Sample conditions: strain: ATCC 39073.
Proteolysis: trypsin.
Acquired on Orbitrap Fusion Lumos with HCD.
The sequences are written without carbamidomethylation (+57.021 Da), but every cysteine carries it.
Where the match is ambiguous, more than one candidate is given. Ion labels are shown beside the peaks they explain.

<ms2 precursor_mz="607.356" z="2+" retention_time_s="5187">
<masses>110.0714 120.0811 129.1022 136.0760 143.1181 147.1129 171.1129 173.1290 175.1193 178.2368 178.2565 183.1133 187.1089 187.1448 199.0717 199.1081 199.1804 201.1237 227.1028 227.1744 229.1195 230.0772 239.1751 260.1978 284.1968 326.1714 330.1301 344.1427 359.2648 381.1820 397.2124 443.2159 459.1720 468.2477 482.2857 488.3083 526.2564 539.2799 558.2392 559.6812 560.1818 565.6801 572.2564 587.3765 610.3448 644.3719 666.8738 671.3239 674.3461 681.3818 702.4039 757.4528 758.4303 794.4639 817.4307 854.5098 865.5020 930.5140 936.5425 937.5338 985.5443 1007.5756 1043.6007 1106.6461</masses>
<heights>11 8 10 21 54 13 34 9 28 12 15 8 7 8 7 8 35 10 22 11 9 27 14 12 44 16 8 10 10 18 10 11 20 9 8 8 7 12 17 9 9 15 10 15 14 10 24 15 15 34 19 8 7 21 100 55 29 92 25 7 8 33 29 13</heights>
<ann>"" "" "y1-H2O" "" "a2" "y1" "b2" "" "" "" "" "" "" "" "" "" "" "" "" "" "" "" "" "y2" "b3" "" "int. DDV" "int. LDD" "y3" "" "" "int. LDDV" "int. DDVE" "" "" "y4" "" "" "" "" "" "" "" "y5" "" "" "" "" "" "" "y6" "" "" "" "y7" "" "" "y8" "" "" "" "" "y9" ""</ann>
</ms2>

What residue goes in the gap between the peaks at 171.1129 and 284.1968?
Between the peaks lies a gap of 113.0839, matching leucine or isoleucine (L/I), for which the residue mass is 113.0841.

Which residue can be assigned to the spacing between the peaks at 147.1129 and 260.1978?
Taking the difference yields 113.0849, in agreement with leucine or isoleucine (L/I), residue mass 113.0841.

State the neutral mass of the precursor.
With 1.00728 as the proton mass, (m/z − 1.00728) × 2 = 1212.697 Da.

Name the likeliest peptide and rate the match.
GLLLDDVEVIK, near certain, 99%
Probably mixed in: ESLSAPEVAAAIAQGIHR [z=3] - y1 175.1193, y4 482.2857, y5 610.3448, y6 681.3818, y7 794.4639, y8 865.5020, y9 936.5425, y10 1007.5756, y11 1106.6461